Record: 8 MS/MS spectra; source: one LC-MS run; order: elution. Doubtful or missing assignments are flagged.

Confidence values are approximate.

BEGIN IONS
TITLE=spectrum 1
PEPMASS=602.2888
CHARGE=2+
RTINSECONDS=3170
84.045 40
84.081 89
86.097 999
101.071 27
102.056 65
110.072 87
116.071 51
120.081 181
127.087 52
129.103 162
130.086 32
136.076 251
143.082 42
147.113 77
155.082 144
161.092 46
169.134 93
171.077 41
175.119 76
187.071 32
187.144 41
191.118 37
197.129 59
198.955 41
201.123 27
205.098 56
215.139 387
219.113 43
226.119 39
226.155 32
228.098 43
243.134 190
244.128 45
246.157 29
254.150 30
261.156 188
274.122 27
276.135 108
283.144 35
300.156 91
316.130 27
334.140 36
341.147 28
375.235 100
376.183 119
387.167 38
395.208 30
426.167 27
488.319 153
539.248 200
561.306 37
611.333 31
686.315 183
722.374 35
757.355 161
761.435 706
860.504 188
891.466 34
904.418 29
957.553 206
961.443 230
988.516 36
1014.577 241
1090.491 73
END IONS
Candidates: {"IEGFAFYN[Deamidated]NK": "98%"}
Mods: deamidation on N8 | Theoretical neutral mass: 1202.5608 Da | Cleavages seen: 9 of 9 | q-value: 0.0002 | Residues whose order the peaks leave open: none
Peak assignments: y1 at 147.11; y2 at 261.16; y3 at 376.18; y4 at 539.25; y5 at 686.32; y6 at 757.36; y7 at 904.42; y8 at 961.44; y9 at 1090.49; b2 at 243.13; b3 at 300.16; y1-H2O at 129.10; y1-NH3 at 130.09; y2-NH3 at 244.13; a2 at 215.14; int(EG) at 187.07; int(FA-CO) at 191.12; int(GF) at 205.10; int(FA) at 219.11; int(GFA) at 276.14; int(EGF-H2O) at 316.13; int(EGF) at 334.14; int(FYN[Deamidated]) at 426.17; imm. E-H2O at 84.05; imm. K-NH3 at 84.08; imm. L/I at 86.10; imm. E at 102.06; imm. F at 120.08; imm. Y at 136.08

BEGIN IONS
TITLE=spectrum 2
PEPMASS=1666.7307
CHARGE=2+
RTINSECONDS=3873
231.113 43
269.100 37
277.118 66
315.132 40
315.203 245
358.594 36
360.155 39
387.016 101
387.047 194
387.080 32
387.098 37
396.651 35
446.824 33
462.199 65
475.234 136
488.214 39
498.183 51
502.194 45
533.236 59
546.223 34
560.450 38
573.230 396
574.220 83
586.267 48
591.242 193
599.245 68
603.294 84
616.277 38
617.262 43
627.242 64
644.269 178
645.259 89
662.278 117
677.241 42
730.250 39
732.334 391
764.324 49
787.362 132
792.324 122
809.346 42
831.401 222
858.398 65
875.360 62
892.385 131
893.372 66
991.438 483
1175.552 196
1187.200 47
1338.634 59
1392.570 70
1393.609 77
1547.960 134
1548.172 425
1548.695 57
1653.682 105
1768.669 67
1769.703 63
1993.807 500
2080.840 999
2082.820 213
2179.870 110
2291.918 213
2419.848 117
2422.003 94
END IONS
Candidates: {"EFENAAFTIQVSPEDC[Carbamidomethyl]TGC[Carbamidomethyl]ALC[Carbamidomethyl]VEQC[Carbamidomethyl]PAK as its M+1 isotope": "85%"}
Mods: carbamidomethylation on C16, carbamidomethylation on C19, carbamidomethylation on C22 and carbamidomethylation on C26 | Theoretical neutral mass: 3330.4301 Da | Cleavages seen: 12 of 28 | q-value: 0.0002 | Residues whose order the peaks leave open: E1-F2, E3-A5, T8-D15, C16-C19, A20-L21, P27-K29
Peak assignments: y3 at 315.20; y4 at 475.23; y5 at 603.29; y6 at 732.33; y7 at 831.40; y8 at 991.44; y10 at 1175.55; y14 at 1653.68; b2 at 277.12; b5 at 591.24; b6 at 662.28; b7 at 809.35; y5-NH3 at 586.27; b4-H2O at 502.19; b5-H2O at 573.23; b5-NH3 at 574.22; b6-H2O at 644.27; b6-NH3 at 645.26; b7-NH3 at 792.32; b8-H2O at 892.39; b8-NH3 at 893.37; int(ENA) at 315.13; int(FENA) at 462.20

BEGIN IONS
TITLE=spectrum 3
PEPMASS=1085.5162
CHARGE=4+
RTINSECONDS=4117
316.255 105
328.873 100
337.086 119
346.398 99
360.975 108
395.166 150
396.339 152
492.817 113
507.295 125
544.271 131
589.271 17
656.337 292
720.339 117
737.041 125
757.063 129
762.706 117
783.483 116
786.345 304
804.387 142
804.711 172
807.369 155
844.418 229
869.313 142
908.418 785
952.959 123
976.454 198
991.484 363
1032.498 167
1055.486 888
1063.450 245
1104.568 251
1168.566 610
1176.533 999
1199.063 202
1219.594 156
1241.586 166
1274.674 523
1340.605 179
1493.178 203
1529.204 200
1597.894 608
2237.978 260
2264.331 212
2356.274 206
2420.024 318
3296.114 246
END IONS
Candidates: {"AHADEYVYNLYTDKTPSIEQAASEDTAAILFTSGTM[Oxidation]GNPK as its M+3 isotope": "50%", "AHADEYVYNLYTDKTPSIEQ[Deamidated]AASEDTAAILFTSGTM[Oxidation]GNPK as its M+2 isotope": "10%"}
The extra dalton could be deamidation or an isotope peak.
Peak assignments (top candidate): y7 at 720.34; y8 at 807.37; y9 at 908.42; y10 at 1055.49; y11 at 1168.57; b4 at 395.17; b7 at 786.35; b9 at 1063.45; b10 at 1176.53; y7-CH4SO at 656.34; y9-CH4SO at 844.42; y10-CH4SO at 991.48; y11-CH4SO at 1104.57; b18-H2O++ at 1032.50; b24-NH3++ at 1340.61

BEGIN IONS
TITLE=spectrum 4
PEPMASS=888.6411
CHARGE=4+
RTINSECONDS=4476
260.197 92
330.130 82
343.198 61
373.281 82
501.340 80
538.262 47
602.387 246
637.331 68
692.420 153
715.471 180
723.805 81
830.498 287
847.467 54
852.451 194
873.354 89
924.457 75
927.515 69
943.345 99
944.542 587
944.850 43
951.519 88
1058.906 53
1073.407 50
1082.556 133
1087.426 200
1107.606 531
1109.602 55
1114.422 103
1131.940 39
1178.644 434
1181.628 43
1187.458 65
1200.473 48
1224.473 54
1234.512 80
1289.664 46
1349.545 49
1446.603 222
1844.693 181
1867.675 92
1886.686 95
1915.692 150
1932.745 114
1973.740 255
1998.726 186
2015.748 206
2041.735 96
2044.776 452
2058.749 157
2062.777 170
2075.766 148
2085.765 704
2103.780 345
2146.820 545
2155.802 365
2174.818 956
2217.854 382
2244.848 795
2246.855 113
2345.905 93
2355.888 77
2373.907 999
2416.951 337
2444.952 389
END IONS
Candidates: {"AEEAENSAQYEQSYGGYTSAAQAYNDLTQIIK with a calcium ion in place of two protons (+37.947 Da) (unlocalised)": "40%"}
Peak assignments: y2 at 260.20; y3 at 373.28; y4 at 501.34; y5 at 602.39; y6 at 715.47; y7 at 830.50; y8 at 944.54; y9 at 1107.61; y10 at 1178.64; b3 at 330.13; b17 at 1915.69; b19 at 2103.78; b20 at 2174.82; b22 at 2373.91; b23 at 2444.95; y8-NH3 at 927.52; y11-NH3 at 1289.66; b18-H2O at 1998.73; b19-H2O at 2085.77; b22-H2O at 2355.89; a20 at 2146.82; a22 at 2345.91; a23 at 2416.95; int(LTQ) at 343.20

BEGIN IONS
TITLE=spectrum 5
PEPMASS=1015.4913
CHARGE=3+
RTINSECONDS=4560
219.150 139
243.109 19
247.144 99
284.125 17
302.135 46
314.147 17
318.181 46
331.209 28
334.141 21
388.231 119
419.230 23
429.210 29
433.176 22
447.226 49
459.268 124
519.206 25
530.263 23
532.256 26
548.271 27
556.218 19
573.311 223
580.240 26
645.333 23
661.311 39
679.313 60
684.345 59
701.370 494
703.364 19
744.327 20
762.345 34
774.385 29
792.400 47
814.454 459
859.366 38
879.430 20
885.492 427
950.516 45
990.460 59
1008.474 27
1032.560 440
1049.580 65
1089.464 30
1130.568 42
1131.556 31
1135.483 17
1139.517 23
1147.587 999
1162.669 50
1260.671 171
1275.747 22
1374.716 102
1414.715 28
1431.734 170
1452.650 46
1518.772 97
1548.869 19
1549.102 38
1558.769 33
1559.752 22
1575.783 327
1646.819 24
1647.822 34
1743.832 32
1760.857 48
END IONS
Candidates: {"FVAETMLSEM[Oxidation]QNAGSGNIDFAIQNAGGVR as its M+1 isotope": "90%"}
Mods: oxidation on M10 | Theoretical neutral mass: 3042.4175 Da | Cleavages seen: 24 of 28 | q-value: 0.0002 | Residues whose order the peaks leave open: F1-V2, M10-Q11, G27-R29
Peak assignments: y3 at 331.21; y4 at 388.23; y5 at 459.27; y6 at 573.31; y7 at 701.37; y8 at 814.45; y9 at 885.49; y10 at 1032.56; y11 at 1147.59; y12 at 1260.67; y13 at 1374.72; y14 at 1431.73; y15 at 1518.77; y16 at 1575.78; y17 at 1646.82; y18 at 1760.86; b2 at 247.14; b3 at 318.18; b4 at 447.23; b5 at 548.27; b6 at 679.31; b7 at 792.40; b8 at 879.43; b9 at 1008.47; y7-NH3 at 684.35; y11-NH3 at 1130.57; y14-NH3 at 1414.72; y16-NH3 at 1558.77; y18-NH3 at 1743.83; b4-H2O at 429.21; b5-H2O at 530.26; b7-H2O at 774.39; b9-H2O at 990.46; a2 at 219.15; a4 at 419.23; int(QN) at 243.11; int(AET-H2O) at 284.13; int(AET) at 302.14; int(QNA) at 314.15; int(DFA) at 334.14; int(AETM) at 433.18; y17 13C at 1647.82

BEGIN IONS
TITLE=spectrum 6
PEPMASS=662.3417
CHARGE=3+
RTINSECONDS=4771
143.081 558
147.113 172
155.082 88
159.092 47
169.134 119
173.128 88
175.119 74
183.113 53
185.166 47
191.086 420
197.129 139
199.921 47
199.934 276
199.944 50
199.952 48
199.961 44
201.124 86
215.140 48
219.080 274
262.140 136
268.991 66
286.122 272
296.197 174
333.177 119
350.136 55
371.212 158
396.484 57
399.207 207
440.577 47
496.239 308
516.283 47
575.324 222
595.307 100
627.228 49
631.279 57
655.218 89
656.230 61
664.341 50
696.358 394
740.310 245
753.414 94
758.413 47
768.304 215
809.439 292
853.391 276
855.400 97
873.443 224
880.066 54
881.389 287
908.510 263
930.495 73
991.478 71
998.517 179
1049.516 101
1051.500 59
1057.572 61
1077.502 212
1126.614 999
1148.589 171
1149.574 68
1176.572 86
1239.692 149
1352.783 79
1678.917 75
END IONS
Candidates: {"SMEPGMIIPVVITVYADK with a sodium ion in place of a proton (+21.982 Da); the site is not settled": "90%"}
Peak assignments: y1 at 147.11; y2 at 262.14; y3 at 333.18; y4 at 496.24; y5 at 595.31; y6 at 696.36; y7 at 809.44; y8 at 908.51; b2 at 219.08; b6 at 655.22; b7 at 768.30; b8 at 881.39; b10 at 1077.50; b11 at 1176.57; a2 at 191.09; a6 at 627.23; a7 at 740.31; a8 at 853.39; a10 at 1049.52; a11 at 1148.59; int(PGM) at 286.12; int(PVV) at 296.20; int(YAD) at 350.14; int(PGMI) at 399.21

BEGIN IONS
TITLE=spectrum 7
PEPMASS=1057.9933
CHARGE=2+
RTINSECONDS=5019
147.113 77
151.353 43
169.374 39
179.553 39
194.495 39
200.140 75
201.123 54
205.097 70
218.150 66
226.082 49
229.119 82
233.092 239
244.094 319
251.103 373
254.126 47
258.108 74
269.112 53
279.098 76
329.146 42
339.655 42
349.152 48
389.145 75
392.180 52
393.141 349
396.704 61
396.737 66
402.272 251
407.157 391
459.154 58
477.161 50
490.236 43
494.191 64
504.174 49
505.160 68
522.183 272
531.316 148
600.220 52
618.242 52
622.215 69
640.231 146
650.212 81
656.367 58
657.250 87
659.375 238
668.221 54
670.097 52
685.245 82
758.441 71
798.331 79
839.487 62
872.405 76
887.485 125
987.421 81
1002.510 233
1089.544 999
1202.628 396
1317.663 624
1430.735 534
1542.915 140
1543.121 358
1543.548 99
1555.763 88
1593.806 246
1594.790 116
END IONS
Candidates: {"N[Deamidated]YNEYLDISDEVQEALAK": "90%", "NYN[Deamidated]EYLDISDEVQEALAK": "5%"}
Positional isomers that this scan does not fully resolve.
Mods: deamidation on N1 | Theoretical neutral mass: 2113.9692 Da | Cleavages seen: 15 of 17 | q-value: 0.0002 | Residues whose order the peaks leave open: N1-Y2, A15-L16
Peak assignments (top candidate): y1 at 147.11; y2 at 218.15; y4 at 402.27; y5 at 531.32; y6 at 659.38; y7 at 758.44; y8 at 887.49; y9 at 1002.51; y10 at 1089.54; y11 at 1202.63; y12 at 1317.66; y13 at 1430.74; y14 at 1593.81; b2 at 279.10; b3 at 393.14; b4 at 522.18; b5 at 685.25; b6 at 798.33; y2-H2O at 200.14; y2-NH3 at 201.12; b4-H2O at 504.17; b4-NH3 at 505.16; b5-NH3 at 668.22; a2 at 251.10; a4 at 494.19; a5 at 657.25; int(NE-H2O) at 226.08; int(LD) at 229.12; int(NE) at 244.09; int(QE) at 258.11; int(QEA) at 329.15; int(YNE-H2O) at 389.15; int(YLD) at 392.18; int(YNE) at 407.16

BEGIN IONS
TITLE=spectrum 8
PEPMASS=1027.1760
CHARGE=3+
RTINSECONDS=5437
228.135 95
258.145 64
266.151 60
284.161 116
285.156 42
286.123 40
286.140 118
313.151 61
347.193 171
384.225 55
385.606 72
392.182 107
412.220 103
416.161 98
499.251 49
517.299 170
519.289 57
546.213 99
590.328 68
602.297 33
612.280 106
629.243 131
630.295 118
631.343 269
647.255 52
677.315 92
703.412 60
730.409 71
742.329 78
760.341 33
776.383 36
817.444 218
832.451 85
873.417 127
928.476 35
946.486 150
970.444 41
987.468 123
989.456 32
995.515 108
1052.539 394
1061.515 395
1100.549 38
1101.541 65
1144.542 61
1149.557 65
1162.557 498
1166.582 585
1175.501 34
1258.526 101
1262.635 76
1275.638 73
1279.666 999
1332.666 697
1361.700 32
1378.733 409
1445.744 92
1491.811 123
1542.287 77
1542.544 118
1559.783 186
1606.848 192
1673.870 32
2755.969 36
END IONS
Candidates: {"SGAPVSMPGMM[Oxidation]ETILNLGLTDESVNGLAEK as its M+2 isotope": "50%", "SGAPVSMPGM[Oxidation]METILNLGLTDESVNGLAEK as its M+2 isotope": "45%"}
Positional isomers that this scan does not fully resolve.
Peak assignments (top candidate): y3 at 347.19; y5 at 517.30; y6 at 631.34; y7 at 730.41; y8 at 817.44; y9 at 946.49; y10 at 1061.52; y11 at 1162.56; y12 at 1275.64; y13 at 1332.67; y14 at 1445.74; y15 at 1559.78; b4 at 313.15; b5 at 412.22; b6 at 499.25; b7 at 630.30; y2-H2O at 258.15; y9-H2O at 928.48; y11-H2O at 1144.54; b7-H2O at 612.28; a4 at 285.16; a5 at 384.23; a7 at 602.30; int(PVS-H2O) at 266.15; int(PVS) at 284.16; int(MPG) at 286.12

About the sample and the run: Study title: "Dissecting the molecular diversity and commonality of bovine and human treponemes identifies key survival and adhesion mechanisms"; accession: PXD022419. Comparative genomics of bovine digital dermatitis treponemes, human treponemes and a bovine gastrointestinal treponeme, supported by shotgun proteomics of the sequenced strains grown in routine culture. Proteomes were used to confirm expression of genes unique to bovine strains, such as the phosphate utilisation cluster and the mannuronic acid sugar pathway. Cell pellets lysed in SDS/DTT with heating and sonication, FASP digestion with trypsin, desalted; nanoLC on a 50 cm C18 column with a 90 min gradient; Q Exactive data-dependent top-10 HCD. Experimental condition: organism: Treponema phagedenis; material: cell pellet. enzyme=trypsin. The mass spectrometer was Q Exactive.